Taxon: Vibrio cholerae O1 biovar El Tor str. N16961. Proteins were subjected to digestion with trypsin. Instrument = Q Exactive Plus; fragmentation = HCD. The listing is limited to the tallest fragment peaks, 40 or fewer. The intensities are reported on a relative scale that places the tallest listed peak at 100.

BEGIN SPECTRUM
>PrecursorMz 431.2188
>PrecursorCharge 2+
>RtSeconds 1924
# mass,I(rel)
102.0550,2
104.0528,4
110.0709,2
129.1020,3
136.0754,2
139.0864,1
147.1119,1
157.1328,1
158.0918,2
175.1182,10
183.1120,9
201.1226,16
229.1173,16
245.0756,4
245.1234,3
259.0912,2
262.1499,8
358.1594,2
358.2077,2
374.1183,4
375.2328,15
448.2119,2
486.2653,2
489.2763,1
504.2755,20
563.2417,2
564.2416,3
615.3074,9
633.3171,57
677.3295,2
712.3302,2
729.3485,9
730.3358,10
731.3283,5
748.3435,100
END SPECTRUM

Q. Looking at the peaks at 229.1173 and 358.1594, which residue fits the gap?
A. Taking the difference yields 129.0421, in agreement with glutamate (E), residue mass 129.0426.

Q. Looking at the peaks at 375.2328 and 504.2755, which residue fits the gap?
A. The difference is 129.0427, which corresponds to glutamate (E), residue mass 129.0426.

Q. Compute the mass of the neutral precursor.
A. The value is 860.423 Da, the product of (m/z − 1.00728) and 2.

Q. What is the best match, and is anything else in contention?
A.
1) IDEELSR, probability 0.99

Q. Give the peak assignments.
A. 175.1182 y1 | 262.1499 y2 | 375.2328 y3 | 504.2755 y4 | 633.3171 y5 | 748.3435 y6 | 229.1173 b2 | 358.1594 b3 | 158.0918 y1-NH3 | 245.1234 y2-NH3 | 358.2077 y3-NH3 | 486.2653 y4-H2O | 615.3074 y5-H2O | 730.3358 y6-H2O | 201.1226 a2 | 245.0756 internal DE | 259.0912 internal EE | 374.1183 internal DEE | 102.0550 imm E